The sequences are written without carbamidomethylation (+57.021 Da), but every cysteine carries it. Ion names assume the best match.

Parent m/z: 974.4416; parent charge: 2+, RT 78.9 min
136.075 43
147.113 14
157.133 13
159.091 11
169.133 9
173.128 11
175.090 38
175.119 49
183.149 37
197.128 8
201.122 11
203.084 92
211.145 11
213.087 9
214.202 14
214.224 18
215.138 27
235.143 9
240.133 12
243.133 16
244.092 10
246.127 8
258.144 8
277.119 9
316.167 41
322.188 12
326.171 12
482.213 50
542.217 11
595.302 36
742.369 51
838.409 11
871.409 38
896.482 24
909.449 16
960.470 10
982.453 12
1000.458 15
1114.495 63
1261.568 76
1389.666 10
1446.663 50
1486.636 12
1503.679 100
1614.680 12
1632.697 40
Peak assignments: 175.090 [a2], 175.119 [y1], 203.084 [b2], 215.138 [int LE-CO], 243.133 [int LE], 244.092 [int NE], 277.119 [int EF], 316.167 [b3], 322.188 [y2], 482.213 [y3], 595.302 [y4], 742.369 [y5], 871.409 [y6], 982.453 [y7-H2O], 1000.458 [y7], 1114.495 [y8], 1261.568 [y9], 1446.663 [y11], 1486.636 [y12-NH3], 1503.679 [y12], 1614.680 [y13-H2O], 1632.697 [y13]
Call: MALEGGQFNEEFLCFR
How sure: 99%
Chemical formula: C86H126N22O26S2; Theoretical neutral mass: 1946.8655 Da; Precursor error: +1.6 ppm; Matched intensity: 71%; Cleavages seen: 13 of 15; Protein: Inverted formin-2 (DPMN_113086, A0A9D4QQH9); Position in protein: 303-318; Precursor neutral mass: 1946.869 Da; Residues whose order the peaks leave open: M1-A2, G6-Q7

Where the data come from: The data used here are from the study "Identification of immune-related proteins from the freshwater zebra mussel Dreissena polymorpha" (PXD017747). Sample origin: Dreissena polymorpha. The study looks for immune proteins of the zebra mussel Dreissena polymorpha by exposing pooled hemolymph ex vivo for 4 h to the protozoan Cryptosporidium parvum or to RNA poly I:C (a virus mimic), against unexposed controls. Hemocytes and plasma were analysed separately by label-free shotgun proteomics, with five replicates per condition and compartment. Proteolytic enzyme: trypsin. What were the spectra measured on? Q Exactive HF.